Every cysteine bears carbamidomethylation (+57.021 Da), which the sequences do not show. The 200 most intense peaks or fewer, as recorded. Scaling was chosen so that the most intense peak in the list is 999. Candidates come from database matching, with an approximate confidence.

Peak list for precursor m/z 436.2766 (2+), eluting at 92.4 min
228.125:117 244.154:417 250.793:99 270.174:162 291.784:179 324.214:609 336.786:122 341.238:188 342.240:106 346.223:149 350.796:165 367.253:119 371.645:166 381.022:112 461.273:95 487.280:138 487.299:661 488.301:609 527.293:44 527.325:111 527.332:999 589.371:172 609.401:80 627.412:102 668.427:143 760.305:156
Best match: KKQAAAVR - 0.65
Peaks accounted for: 244.15 y5++, 487.30 y5, 527.33 b5

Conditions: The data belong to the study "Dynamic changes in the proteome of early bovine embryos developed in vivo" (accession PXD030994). In terms of species, the sample is from Bos taurus. The peptides come from proteins digested with trypsin. MS/MS acquired on timsTOF Pro.